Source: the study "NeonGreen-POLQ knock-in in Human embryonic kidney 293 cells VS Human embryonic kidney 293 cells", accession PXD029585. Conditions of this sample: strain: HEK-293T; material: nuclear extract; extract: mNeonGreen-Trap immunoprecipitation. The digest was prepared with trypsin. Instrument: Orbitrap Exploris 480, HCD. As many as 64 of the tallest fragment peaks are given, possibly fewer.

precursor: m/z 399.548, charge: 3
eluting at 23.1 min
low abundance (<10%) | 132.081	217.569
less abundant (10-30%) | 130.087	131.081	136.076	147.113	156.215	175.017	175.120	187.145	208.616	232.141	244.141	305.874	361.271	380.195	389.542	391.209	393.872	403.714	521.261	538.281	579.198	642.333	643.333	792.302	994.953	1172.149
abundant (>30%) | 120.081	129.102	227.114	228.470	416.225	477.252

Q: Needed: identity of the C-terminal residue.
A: R (arginine).

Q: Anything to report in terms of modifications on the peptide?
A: None.

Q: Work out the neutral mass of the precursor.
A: Take the m/z, subtract 1.00728, multiply what remains by 3, and you get 1195.622 Da.

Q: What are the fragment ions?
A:
y1 +R 175.120
y2 +G 232.141
y4 +PS 416.225
y4++ 208.616
y7++ +FSR 403.714
y8++ +F 477.252
b2 +SR 244.141
b3 +F 391.209
b4 +F 538.281
y6-NH3 642.333
b2-NH3 227.114
p-NH3+++ 393.872
imm. F 120.081

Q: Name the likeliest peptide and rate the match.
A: SRFFSRPSGR
How sure: 0.99

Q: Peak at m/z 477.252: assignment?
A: That peak, m/z 477.252, is y8++: the last 8 residues (FFSRPSGR), charge 2+.